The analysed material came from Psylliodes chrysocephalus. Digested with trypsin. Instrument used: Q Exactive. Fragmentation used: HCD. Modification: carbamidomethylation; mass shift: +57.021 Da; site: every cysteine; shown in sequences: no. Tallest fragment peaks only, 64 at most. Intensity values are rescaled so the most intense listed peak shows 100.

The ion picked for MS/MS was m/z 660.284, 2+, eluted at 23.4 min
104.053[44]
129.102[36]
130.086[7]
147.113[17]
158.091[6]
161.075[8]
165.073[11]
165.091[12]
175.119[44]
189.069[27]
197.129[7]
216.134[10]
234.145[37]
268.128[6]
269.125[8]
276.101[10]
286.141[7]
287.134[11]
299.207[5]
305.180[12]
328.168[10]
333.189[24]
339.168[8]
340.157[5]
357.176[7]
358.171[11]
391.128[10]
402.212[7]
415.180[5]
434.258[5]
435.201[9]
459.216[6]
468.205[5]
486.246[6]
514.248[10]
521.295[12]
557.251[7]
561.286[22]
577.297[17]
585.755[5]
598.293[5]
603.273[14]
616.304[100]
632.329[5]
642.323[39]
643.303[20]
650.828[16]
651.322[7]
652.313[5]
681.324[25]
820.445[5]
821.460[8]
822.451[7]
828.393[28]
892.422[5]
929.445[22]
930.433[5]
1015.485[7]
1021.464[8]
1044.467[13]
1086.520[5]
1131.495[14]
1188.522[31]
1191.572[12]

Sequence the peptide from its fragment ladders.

Precursor m/z 660.284, charge 2+, neutral mass 1318.553 Da.

The y ions, taken from the C-terminus, build up from water plus a proton (19.018):
y1 147.113: +128.095 = K
y2 234.145: +87.032 = S
y4 434.258: +200.113 = perhaps L/I + S, or T + V (order unknown)
y5 521.295: +87.037 = S
y6 681.324: +160.029 = C(+57.02)
y7 828.393: +147.069 = F
y8 929.445: +101.052 = T
y9 1044.467: +115.022 = D
y10 1131.495: +87.028 = S
y11 1188.522: +57.027 = G
Last y ion to MH+: 131.04 = M

The b-ion series, read from the N-terminus, with a start of 1.007 (one proton):
b2 189.069: +188.062 = perhaps G + M, or S + T (order unknown)
b3 276.101: +87.032 = S
b4 391.128: +115.027 = D

That gives MGSDTFCS[200.113 Da]SK; these steps do not settle the rest.

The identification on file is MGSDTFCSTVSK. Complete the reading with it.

TV accounts for the 200.113 gap (calc. 200.116).
Total: 1318.553 Da calculated, 1318.553 Da from the precursor.

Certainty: 0.99
Matched peaks: 104.053 is Imm-M, 129.102 is y1-18, 130.086 is y1-17, 147.113 is y1, 161.075 is a2, 189.069 is b2, 216.134 is y2-18, 234.145 is y2, 276.101 is b3, 391.128 is b4, 434.258 is y4, 521.295 is y5, 557.251 is y10-18^2, 585.755 is y11-18^2, 681.324 is y6, 828.393 is y7, 929.445 is y8, 1044.467 is y9, 1131.495 is y10, 1188.522 is y11